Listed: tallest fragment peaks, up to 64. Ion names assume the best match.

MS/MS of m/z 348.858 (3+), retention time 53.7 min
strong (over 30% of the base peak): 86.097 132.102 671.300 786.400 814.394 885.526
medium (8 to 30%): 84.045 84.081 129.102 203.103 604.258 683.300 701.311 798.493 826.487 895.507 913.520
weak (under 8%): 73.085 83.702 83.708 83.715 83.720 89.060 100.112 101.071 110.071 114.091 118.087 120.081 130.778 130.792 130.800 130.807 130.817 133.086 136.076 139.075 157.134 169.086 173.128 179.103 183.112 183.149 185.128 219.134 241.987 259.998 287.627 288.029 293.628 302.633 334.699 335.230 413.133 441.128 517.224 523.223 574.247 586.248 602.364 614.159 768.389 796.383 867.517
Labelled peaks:
* 132.102 = y1 +L
* 517.224 = b4
* 604.258 = b5 +S
* 302.633 = b5^2
* 701.311 = b6 +P
* 814.394 = b7 +L
* 114.091 = y1-H2O
* 586.248 = b5-H2O
* 293.628 = b5-H2O^2
* 683.300 = b6-H2O
* 796.383 = b7-H2O
* 786.400 = a7
* 84.045 = Imm-Q-NH3
* 86.097 = Imm-L/I
* 101.071 = Imm-Q
* 110.071 = Imm-H
Interpretation: NHQHSPLVL
Probability correct: 99%
Mods: none
Explained intensity: 48%
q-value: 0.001
Measured neutral mass: 1043.552 Da
Order taken from the database: N1-H4

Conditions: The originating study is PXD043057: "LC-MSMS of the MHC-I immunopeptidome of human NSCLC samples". The sample comes from Homo sapiens. Sample conditions: material: lung tumor tissue; clinical group: non-small cell lung carcinoma; extract: MHC class I immunoprecipitation (W6/32), eluted peptides. No protease digestion was performed before the peptides were measured. Run on orbitrap.